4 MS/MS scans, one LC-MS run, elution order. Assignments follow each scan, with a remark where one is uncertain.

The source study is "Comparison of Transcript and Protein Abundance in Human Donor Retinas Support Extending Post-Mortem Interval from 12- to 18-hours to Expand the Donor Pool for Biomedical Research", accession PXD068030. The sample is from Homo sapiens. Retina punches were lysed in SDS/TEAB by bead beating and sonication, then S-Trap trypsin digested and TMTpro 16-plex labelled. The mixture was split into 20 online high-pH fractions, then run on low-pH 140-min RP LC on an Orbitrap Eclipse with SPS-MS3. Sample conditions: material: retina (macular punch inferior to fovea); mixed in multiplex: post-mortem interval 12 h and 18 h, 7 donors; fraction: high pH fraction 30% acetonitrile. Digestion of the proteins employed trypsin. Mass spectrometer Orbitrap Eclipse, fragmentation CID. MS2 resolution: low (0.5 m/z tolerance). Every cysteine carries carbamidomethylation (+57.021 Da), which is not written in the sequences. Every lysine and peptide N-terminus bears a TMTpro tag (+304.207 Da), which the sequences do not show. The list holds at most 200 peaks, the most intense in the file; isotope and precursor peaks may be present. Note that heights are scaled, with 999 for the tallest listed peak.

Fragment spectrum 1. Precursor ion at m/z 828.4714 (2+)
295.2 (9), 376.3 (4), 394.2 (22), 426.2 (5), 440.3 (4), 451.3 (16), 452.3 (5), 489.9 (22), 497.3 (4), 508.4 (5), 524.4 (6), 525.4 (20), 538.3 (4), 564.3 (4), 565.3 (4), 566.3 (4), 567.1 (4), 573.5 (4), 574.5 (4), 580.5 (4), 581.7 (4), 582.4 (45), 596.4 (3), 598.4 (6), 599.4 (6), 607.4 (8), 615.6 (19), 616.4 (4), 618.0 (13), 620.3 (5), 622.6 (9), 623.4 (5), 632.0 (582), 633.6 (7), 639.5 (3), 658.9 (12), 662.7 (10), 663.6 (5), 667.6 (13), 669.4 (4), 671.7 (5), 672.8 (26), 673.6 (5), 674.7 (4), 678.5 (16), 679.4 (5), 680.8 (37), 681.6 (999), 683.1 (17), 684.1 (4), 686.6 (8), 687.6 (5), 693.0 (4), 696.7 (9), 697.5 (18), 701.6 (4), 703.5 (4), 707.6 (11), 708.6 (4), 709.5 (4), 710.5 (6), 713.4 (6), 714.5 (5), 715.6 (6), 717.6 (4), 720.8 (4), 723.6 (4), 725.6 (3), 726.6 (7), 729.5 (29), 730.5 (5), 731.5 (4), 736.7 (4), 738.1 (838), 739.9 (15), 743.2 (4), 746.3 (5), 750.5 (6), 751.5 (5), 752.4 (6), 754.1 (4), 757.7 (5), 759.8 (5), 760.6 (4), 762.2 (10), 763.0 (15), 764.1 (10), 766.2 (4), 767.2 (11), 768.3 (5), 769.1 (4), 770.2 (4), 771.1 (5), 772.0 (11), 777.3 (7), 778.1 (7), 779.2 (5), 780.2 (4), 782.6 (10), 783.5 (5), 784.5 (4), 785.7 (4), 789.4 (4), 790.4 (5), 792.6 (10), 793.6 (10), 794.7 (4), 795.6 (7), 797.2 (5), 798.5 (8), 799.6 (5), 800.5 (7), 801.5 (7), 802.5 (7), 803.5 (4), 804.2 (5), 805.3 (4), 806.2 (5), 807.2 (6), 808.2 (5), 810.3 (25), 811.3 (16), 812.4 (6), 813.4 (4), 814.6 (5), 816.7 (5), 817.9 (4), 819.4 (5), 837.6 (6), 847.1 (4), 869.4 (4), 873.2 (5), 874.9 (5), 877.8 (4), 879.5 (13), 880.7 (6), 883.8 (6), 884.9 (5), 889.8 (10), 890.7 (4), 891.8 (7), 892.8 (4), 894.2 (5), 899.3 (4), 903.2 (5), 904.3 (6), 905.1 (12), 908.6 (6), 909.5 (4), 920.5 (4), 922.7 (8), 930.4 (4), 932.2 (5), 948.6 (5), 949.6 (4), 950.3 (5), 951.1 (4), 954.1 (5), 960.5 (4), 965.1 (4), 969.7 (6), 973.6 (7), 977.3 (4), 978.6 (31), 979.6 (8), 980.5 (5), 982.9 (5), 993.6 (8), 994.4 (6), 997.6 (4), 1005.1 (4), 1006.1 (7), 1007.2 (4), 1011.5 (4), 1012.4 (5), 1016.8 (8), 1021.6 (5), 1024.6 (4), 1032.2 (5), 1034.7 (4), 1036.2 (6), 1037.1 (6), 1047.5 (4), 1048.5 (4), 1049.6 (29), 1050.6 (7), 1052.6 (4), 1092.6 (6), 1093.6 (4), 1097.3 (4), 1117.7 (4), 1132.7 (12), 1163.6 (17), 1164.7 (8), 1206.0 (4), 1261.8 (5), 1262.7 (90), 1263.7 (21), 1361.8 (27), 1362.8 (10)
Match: AFVEQVANVVLY - highly likely
Modified residues: only the fixed ones; Precursor mass error: +1.7 ppm
What each peak is:
394.2  y3
978.6  b6
979.6  b6 iso1
1049.6  b7
1050.6  b7 iso1
1262.7  b9
1361.8  b10
1362.8  b10 iso1

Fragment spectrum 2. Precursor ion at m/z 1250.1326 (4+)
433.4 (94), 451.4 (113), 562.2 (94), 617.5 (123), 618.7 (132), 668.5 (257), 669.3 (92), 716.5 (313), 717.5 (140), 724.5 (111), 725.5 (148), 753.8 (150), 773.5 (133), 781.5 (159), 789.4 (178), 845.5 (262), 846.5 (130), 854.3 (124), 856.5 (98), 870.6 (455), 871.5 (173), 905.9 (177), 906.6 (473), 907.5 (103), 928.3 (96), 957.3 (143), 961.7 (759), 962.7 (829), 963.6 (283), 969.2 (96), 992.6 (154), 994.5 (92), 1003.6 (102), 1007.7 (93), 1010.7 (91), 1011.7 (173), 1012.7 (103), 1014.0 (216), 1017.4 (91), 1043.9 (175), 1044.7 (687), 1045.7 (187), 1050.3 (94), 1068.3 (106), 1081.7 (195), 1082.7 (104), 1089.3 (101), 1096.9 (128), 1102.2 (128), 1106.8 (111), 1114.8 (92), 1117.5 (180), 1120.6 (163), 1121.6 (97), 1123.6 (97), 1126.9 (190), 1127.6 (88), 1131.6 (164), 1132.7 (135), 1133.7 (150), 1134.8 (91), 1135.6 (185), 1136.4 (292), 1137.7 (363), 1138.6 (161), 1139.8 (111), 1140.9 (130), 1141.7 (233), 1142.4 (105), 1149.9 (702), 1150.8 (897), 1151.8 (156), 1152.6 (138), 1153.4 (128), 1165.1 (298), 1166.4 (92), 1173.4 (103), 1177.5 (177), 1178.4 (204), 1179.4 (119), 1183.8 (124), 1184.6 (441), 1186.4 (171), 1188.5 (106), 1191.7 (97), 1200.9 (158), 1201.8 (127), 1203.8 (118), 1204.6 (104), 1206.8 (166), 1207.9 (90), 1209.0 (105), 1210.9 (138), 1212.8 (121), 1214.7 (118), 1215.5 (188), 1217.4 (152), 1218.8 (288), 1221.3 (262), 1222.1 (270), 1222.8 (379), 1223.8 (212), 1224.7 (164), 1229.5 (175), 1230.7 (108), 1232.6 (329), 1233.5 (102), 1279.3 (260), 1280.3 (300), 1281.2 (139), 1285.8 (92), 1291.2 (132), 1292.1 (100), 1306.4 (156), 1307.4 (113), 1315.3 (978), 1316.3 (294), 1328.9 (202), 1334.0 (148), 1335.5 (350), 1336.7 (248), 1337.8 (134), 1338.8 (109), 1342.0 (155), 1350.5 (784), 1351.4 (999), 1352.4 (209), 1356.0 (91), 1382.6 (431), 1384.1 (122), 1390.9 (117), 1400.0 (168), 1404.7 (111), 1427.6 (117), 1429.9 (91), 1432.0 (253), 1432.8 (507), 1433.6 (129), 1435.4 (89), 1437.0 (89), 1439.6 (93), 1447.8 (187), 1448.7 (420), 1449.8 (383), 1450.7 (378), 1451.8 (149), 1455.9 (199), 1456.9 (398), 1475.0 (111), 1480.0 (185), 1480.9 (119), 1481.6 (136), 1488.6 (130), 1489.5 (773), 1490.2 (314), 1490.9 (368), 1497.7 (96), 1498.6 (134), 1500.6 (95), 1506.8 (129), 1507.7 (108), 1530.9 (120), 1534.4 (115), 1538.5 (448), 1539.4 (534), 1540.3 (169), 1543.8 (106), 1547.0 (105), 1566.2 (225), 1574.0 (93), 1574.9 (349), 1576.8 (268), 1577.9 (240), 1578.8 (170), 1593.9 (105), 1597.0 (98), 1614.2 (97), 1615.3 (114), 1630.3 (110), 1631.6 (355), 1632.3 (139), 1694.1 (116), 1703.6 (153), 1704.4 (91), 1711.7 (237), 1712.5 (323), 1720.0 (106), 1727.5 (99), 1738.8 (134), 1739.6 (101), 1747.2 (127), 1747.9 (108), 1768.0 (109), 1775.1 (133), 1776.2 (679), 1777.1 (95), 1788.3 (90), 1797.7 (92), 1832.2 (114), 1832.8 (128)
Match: QALVEFEDVLGACNAVNYAADNQIYIAGHPAFVN[+0.9840]YSTSQK - less likely or QALVEFEDVLGACNAVNYAADN[+0.9840]QIYIAGHPAFVNYSTSQK - less likely or QALVEFEDVLGACNAVNYAADNQIYIAGHPAFVNYSTSQK selected as M+1 - less likely or QALVEFEDVLGACNAVNYAADNQIYIAGHPAFVNYSTSQ[+0.9840]K - less likely
What each peak is (first sequence):
451.4  y1
617.5  b3
716.5  b4
717.5  b4 iso1
845.5  b5
846.5  b5 iso1
906.6  y14++
992.6  b6
1017.4  y6
1044.7  y16++
1315.3  y21++
1335.5  b22++ or b9
1350.5  y22++
1448.7  b10
1455.9  b24++
1489.5  y24++
1538.5  y25++
1576.8  b12
1577.9  b12 iso1
1593.9  b26++
1631.6  y27++
1832.2  y31++

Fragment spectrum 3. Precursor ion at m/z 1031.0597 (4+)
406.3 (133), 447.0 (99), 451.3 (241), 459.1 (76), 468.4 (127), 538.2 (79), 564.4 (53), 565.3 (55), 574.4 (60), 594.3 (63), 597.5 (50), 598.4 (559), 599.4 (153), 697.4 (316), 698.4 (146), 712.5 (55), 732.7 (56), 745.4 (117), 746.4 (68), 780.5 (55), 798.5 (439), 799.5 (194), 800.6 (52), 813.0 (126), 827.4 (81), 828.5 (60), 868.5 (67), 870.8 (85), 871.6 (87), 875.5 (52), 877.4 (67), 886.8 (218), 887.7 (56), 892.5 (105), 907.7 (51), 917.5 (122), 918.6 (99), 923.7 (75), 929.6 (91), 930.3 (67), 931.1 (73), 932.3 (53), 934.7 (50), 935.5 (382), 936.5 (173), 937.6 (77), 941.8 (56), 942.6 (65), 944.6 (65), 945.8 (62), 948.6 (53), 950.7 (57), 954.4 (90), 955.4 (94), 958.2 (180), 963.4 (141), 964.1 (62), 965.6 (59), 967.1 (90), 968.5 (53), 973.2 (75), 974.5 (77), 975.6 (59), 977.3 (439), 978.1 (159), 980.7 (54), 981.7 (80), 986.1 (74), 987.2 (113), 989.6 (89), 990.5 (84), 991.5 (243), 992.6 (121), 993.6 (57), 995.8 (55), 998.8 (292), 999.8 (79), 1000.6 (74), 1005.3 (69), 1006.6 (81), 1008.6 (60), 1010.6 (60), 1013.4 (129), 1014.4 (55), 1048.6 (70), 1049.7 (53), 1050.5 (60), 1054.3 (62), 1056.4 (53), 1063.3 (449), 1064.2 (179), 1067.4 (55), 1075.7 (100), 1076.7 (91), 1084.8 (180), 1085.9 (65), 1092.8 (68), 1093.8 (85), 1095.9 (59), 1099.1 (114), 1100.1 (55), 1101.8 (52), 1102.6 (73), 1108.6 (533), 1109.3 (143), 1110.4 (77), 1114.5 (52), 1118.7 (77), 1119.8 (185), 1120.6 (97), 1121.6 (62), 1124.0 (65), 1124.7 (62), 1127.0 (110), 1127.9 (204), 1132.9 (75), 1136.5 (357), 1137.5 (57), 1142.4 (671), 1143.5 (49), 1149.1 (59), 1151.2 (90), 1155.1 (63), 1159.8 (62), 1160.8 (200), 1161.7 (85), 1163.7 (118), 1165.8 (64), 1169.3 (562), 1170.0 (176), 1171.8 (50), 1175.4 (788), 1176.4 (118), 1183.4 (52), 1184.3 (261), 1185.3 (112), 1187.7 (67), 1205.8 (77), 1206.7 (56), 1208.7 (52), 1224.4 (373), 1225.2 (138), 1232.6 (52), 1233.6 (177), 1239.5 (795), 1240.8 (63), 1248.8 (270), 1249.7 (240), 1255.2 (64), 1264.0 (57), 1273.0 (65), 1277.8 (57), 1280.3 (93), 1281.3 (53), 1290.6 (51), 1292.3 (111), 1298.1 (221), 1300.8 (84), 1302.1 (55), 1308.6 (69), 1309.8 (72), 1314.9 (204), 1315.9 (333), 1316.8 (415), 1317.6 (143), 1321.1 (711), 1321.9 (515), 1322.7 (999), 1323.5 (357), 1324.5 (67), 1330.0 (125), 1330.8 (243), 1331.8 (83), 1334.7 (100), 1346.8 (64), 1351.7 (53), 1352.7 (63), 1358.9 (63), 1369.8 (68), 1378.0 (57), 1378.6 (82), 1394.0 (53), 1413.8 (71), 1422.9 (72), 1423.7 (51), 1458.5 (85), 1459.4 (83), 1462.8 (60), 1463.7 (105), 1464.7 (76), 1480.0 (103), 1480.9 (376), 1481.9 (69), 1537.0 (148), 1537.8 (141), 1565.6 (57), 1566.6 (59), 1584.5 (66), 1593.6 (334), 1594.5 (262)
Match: TPAGNFVTLEEGKGDLEEYGQDLLHTVFK selected as M+1 - almost certain
Modified residues: only the fixed ones
What each peak is:
406.3  b1
451.3  y1
468.4  y5++
574.4  b3
598.4  y2
599.4  y2 iso1
697.4  y3
698.4  y3 iso1
745.4  b5
746.4  b5 iso1
798.5  y4
799.5  y4 iso1
892.5  b6
917.5  y5-H2O
935.5  y5
936.5  y5 iso1
977.3  b13++
991.5  b7
992.6  b7 iso1
998.8  y14++
1048.6  y6
1049.7  y6 iso1
1063.3  b15++
1075.7  b8-NH3 or y16-H2O++
1084.8  y16++
1108.6  b25+++
1119.8  b16++
1184.3  b17++
1205.8  b9
1206.7  b9 iso1
1224.4  b28+++
1248.8  b18++
1300.8  y17++
1334.7  b10
1458.5  y20++
1463.7  b11
1464.7  b11 iso1
1537.0  b23++
1593.6  b24++

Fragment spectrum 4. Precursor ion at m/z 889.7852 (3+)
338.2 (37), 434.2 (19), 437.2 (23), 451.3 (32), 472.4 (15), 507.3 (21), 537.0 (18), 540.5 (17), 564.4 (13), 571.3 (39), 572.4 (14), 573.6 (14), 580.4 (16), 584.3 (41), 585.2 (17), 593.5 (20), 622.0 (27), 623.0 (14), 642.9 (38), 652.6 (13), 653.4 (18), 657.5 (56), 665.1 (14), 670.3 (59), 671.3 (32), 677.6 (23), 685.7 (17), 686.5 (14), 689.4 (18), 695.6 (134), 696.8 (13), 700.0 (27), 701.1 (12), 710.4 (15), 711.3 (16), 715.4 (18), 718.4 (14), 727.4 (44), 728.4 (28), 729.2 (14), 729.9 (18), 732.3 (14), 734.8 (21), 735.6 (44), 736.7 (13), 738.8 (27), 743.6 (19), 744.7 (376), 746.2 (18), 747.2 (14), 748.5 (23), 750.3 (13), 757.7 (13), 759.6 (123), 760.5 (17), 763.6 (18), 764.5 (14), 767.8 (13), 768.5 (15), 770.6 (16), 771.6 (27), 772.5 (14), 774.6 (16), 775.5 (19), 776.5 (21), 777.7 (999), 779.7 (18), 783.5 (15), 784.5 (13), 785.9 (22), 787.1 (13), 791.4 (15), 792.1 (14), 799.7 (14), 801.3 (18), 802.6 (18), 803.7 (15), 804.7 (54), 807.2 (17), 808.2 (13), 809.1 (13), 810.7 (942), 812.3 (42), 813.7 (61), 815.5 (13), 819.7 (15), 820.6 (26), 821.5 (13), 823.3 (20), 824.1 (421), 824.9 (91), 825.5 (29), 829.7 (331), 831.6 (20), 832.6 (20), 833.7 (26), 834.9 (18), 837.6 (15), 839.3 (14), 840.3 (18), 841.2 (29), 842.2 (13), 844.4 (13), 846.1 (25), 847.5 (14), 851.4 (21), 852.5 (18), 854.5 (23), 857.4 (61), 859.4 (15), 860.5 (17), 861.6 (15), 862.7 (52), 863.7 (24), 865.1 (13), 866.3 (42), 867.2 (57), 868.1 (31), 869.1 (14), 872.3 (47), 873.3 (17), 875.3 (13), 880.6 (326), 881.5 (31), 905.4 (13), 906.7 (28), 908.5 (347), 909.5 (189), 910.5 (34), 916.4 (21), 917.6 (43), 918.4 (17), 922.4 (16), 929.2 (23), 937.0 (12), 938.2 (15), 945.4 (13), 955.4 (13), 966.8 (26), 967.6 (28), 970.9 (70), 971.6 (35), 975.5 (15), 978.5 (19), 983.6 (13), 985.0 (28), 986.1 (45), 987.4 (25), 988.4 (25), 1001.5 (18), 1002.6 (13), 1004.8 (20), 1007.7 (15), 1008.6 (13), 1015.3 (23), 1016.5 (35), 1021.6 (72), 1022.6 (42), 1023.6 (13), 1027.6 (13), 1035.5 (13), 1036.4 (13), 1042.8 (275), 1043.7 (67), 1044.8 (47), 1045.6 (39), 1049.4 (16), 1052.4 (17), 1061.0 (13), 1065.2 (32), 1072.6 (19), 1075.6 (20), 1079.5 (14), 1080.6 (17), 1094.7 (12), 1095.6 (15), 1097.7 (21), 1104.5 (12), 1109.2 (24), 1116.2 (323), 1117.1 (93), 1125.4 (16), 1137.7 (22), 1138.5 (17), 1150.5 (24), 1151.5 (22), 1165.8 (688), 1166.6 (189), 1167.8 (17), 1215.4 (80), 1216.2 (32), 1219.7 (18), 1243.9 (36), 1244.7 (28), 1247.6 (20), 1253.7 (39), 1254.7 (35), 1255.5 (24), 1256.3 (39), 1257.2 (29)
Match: SDGFRPDYAGFEIPNLFVVGY - almost certain
Modified residues: only the fixed ones; Precursor mass error: -0.1 ppm
What each peak is:
338.2  y3
437.2  y4
507.3  b2
584.3  y5
585.2  y5 iso1
759.6  b11++
824.1  b12++
880.6  b13++
908.5  y8
909.5  y8 iso1
1021.6  y9
1022.6  y9 iso1
1042.8  b16++
1116.2  b17++
1150.5  y10
1151.5  y10 iso1
1165.8  b18++